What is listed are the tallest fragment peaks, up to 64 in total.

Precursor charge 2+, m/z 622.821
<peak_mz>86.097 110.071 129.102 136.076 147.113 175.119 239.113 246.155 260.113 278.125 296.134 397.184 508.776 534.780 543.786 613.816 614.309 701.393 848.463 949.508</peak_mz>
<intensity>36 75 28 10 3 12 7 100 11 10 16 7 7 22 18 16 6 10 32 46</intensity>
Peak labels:
| m/z | ion |
|---|---|
| 86.097 | imm(L/I) |
| 110.071 | imm(H) |
| 175.119 | y1 |
| 239.113 | internal-HT |
| 246.155 | y2 |
| 278.125 | b3-H2O |
| 296.134 | b3 |
| 397.184 | b4 |
| 534.780 | y9-H2O++ |
| 543.786 | y9++ |
| 613.816 | prec-H2O++ |
| 614.309 | prec-NH3++ |
| 701.393 | y6 |
| 848.463 | y7 |
| 949.508 | y8 |
Candidates, best first:
1. ASHTFNLLDAR (prob. 99%)
PTMs: none | Formula: C54H85N17O17 | Monoisotopic mass: 1243.6309 Da | Cleavages seen: 6 of 10 | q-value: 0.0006 | Taxon: Pseudomonas putida | Observed mass: 1243.627 Da

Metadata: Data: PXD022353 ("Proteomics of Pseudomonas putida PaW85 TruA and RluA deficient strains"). The analysed material came from Pseudomonas putida KT2440. Conditions of this sample: strain: PaW85 (KT2440 isogenic); material: whole cells; genotype: rluA deletion; medium: M9 glucose + casamino acids; time: mid-log phase. Protease for the digest: trypsin. Instrument for these spectra: LTQ Orbitrap XL.